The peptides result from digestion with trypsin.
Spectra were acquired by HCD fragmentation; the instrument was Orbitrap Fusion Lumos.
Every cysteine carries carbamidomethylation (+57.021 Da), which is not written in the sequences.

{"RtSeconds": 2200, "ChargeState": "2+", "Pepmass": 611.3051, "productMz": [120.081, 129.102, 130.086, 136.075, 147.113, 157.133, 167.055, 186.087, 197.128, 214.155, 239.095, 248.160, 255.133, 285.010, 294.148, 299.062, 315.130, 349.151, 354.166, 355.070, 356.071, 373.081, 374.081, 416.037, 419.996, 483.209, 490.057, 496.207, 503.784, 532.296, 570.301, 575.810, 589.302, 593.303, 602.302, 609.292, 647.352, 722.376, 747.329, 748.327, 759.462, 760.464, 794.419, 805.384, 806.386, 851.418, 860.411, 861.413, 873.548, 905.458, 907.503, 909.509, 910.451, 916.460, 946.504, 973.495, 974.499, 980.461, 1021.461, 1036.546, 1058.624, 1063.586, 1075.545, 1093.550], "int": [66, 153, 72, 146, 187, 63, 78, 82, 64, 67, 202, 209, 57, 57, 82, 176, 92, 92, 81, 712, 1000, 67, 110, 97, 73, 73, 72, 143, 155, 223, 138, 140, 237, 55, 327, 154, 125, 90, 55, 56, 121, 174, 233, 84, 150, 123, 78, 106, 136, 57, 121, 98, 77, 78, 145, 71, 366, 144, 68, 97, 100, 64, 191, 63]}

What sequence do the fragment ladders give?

The precursor m/z of 611.3051 at charge 2+ translates to a neutral mass of 1220.596 Da.

y series read C-terminus first; origin at water plus a proton (19.018):
y1 147.113: +128.095 = K
y2 294.148: +147.035 = M(+15.99)
y4 496.207: +202.059 = maybe A + M, or D + S; order not shown
y5 609.292: +113.085 = L/I
y6 722.376: +113.084 = L/I
y7 851.418: +129.042 = E
y8 980.461: +129.043 = E
y9 1093.550: +113.089 = L/I
Whole peptide (MH+) minus the last y ion: 128.05 = Q

Combined: QLEELL<202.059>M[Oxidation]K. These steps give only the mass of each gap. L is written for L/I.

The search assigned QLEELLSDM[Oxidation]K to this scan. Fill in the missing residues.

202.059: SD, 202.059 by calculation
Total: 1220.596 Da calculated, 1220.596 Da from the precursor.

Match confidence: secure, 99%
Peak annotations: 129.102: y1-H2O | 130.086: y1-NH3 | 147.113: y1 | 214.155: a2 | 294.148: y2 | 354.166: b3-NH3 | 483.209: b4-NH3 | 496.207: y4 | 602.302: precursor-H2O++ | 609.292: y5 | 722.376: y6 | 851.418: y7 | 910.451: b8-H2O | 916.460: y8-CH4SO | 980.461: y8 | 1093.550: y9